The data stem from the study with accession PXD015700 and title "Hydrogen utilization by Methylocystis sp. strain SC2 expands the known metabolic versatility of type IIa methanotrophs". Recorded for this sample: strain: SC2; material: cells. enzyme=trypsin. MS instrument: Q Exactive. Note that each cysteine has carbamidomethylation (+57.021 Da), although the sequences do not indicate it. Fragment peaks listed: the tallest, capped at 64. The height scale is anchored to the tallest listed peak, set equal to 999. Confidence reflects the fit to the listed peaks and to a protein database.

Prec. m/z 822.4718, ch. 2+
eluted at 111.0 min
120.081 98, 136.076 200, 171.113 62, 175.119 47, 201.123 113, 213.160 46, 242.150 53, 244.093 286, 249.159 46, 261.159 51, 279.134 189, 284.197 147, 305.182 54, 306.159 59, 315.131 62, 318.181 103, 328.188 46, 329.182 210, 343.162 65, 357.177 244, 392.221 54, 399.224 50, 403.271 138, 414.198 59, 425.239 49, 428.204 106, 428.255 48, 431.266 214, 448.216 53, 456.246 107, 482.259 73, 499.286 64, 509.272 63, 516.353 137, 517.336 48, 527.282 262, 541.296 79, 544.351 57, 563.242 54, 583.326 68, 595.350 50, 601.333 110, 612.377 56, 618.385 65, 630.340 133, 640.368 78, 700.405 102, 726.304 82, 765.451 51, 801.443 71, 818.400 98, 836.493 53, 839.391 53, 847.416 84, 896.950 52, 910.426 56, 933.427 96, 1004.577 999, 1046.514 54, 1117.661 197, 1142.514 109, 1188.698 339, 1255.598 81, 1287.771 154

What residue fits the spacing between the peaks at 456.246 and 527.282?
For a gap of 71.036, the match is alanine (A), with residue mass 71.037.

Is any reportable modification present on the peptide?
The answer is no.

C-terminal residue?
Lysine, K.

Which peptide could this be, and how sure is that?
GADIVALPAAFTLVTGK [confident, 99%]

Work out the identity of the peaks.
Imm-F = 120.081, internal-VA = 171.113, internal-VT = 201.123, internal-IV = 213.160, b3 = 244.093, internal-IVA = 284.197, y3 = 305.182, internal-DIV = 328.188, a4 = 329.182, b4 = 357.177, internal-ADIV = 399.224, b5 = 456.246, a6 = 499.286, b6-H2O = 509.272, y5 = 517.336, b6 = 527.282, internal-PAAFTL = 601.333, y6 = 618.385, b7 = 640.368, y7 = 765.451, y8 = 836.493, y10 = 1004.577, y11 = 1117.661, y12 = 1188.698, y13 = 1287.771

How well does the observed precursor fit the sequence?
The deviation from the calculated m/z of 822.4720 is -0.2 ppm.